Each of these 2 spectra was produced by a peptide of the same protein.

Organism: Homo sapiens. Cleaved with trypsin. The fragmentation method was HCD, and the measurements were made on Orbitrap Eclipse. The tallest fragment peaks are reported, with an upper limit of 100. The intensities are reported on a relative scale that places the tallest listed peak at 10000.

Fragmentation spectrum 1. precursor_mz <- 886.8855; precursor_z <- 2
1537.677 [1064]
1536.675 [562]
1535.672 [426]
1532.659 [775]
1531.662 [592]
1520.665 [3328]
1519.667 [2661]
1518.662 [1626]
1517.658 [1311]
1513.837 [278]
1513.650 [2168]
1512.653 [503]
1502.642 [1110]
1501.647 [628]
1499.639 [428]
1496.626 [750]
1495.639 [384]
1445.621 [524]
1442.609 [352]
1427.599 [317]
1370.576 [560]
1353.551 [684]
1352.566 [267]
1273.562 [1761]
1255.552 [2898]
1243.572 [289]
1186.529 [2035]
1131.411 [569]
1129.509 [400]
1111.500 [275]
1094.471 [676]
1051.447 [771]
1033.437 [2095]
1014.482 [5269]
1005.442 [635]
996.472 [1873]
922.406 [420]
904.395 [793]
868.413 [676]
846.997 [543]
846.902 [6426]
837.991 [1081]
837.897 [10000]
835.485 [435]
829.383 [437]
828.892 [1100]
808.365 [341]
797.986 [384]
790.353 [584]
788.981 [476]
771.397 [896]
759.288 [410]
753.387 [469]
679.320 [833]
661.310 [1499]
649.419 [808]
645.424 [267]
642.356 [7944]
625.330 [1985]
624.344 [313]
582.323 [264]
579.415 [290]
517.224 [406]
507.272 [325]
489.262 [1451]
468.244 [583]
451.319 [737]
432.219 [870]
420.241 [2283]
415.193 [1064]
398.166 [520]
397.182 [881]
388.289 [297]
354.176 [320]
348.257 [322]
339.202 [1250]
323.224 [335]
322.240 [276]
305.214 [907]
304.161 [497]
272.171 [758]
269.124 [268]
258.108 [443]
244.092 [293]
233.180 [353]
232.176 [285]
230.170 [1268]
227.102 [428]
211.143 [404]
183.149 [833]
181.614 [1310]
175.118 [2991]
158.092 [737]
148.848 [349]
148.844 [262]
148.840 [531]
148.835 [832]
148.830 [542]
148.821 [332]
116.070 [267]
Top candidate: (+304.21)-DS(+79.97)GDENEPIQER, firm
Fragment assignments:
837.897  precursor-H3PO4++
642.356  y5
1014.482  y8
175.118  y1
1255.552  y11-H3PO4
420.241  b1
1033.437  b7-H3PO4
1186.529  y10
625.330  y5-NH3
996.472  y8-H2O
661.310  b4-H3PO4
489.262  b2-H3PO4
339.202  int. PIQ
415.193  y3-NH3
305.214  tag ion
771.397  y6
432.219  y3
183.149  int. PI-CO
904.395  b6-H3PO4
158.092  y1-NH3
868.413  y7-NH3
790.353  b5-H3PO4
468.244  int. EPIQ
1131.411  b7
304.161  y2
753.387  y6-H2O
258.108  int. QE
227.102  int. EP
759.288  b4
211.143  int. PI
1129.509  y9
624.344  y5-H2O
244.092  int. EN
1243.572  b9-H3PO4
1111.500  y9-H2O

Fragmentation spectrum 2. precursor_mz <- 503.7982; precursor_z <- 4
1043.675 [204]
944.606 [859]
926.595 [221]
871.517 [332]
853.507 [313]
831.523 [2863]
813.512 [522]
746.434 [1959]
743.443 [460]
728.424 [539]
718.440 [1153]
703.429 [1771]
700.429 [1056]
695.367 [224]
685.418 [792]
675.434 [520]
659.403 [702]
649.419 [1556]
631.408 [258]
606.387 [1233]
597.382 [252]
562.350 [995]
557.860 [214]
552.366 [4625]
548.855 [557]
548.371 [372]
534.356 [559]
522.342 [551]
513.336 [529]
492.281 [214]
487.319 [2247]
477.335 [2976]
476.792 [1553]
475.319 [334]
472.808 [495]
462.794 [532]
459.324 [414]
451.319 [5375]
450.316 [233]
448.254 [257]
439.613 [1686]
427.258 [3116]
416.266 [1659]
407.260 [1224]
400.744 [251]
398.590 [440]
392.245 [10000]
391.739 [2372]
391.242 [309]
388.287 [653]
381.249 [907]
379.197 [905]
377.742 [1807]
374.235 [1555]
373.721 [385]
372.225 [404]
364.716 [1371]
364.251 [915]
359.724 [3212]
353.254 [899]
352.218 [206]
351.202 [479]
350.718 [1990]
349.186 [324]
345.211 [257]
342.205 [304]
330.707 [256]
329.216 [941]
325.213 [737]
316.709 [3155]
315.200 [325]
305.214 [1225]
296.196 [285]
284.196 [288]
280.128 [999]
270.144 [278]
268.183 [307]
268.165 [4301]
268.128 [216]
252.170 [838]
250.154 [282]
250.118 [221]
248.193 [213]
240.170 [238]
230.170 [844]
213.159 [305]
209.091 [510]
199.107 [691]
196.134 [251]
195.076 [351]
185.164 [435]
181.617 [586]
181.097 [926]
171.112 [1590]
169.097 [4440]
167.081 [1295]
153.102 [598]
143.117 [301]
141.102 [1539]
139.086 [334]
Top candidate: (+304.21)-SLPTPAVLLS(+79.97)PTK(+304.21), firm
Fragment assignments:
392.245  b1
451.319  y1
552.366  y2
169.097  int. PA
268.165  int. PAV
359.724  y4-H3PO4++
477.335  a2
831.523  y5-H3PO4
487.319  b2-H2O
703.429  b4
416.266  y5-H3PO4++
171.112  int. AV
649.419  y3
141.102  int. PA-CO
606.387  y9-H3PO4++
305.214  tag ion
718.440  y4-H3PO4
181.097  int. PT-H2O
364.251  a1
381.249  int. PAVL
944.606  y6-H3PO4
685.418  b4-H2O
325.213  y3++
199.107  int. PT
534.356  y2-H2O
522.342  y7-H3PO4++
675.434  a4
472.808  y6-H3PO4++
185.164  int. VL-CO
871.517  b6
853.507  b6-H2O
213.159  int. VL
143.117  int. AV-CO
284.196  int. AVL
270.144  int. TPA
631.408  y3-H2O
557.860  y8-H3PO4++
1043.675  y7-H3PO4

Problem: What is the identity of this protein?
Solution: Palladin (PALLD, Q8WX93).

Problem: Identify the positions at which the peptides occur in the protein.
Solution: SLPTPAVLLSPTK (632-644), DSGDENEPIQER (1120-1131).

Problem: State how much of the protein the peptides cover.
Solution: A total of 25 of 1383 residues (2%).